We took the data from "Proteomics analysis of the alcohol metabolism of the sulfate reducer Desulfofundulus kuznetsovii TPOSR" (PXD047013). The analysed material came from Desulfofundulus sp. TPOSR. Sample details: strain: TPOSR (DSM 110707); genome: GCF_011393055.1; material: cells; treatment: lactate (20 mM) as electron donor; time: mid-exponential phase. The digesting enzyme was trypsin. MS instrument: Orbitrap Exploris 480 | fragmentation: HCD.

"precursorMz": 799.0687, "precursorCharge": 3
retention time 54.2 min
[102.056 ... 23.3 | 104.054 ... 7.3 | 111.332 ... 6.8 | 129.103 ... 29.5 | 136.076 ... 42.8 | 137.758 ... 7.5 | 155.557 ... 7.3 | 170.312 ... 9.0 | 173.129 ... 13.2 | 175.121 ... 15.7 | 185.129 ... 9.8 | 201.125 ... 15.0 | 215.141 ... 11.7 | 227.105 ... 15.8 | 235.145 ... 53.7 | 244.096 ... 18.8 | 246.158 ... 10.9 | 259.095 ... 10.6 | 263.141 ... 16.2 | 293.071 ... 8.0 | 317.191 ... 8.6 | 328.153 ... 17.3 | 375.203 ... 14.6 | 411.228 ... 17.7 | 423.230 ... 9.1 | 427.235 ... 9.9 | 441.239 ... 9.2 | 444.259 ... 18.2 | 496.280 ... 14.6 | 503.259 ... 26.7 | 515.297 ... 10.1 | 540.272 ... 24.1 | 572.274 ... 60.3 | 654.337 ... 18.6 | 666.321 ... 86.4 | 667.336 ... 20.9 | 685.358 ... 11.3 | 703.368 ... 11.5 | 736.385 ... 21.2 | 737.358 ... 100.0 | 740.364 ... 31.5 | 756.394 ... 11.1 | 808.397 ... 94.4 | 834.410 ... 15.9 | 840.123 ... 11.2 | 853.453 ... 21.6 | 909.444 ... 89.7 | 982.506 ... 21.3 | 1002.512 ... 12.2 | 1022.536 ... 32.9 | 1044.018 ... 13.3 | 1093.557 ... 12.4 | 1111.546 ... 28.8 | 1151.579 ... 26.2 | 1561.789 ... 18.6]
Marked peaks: 175.121 -> y1 +R, 246.158 -> y2 +A, 375.203 -> y3 +E, 503.259 -> y4 +Q, 666.321 -> y5 +Y, 737.358 -> y6 +A, 808.397 -> y7 +A, 909.444 -> y8 +T, 1022.536 -> y9 +L, 1151.579 -> y10 +E, 1561.789 -> y14, 263.141 -> b2 +YV, 703.368 -> b6, 834.410 -> b7 +M, 1002.512 -> b9 +PA, 572.274 -> b5-H2O, 685.358 -> b6-H2O, 235.145 -> a2, 185.129 -> AL internal, 215.141 -> TL internal, 227.105 -> PE internal, 259.095 -> EE internal, 328.153 -> PET internal, 411.228 -> PALE internal, 441.239 -> PETL internal, 540.272 -> PALEE internal, 102.056 -> immonium E, 104.054 -> immonium M, 136.076 -> immonium Y
Best match: YVPETLMPALEELTAAYQEAR (prob. 0.99)
Mods: none
Chemical formula: C107H167N25O35S
Calculated mass: 2394.1777 Da
Precursor mass error: +2.7 ppm
Matched intensity: 69%
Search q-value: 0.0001
Measured neutral mass: 2394.184 Da
Order not fixed by the main ion series: Y1-V2, P3-L6, P8-A9, L10-E11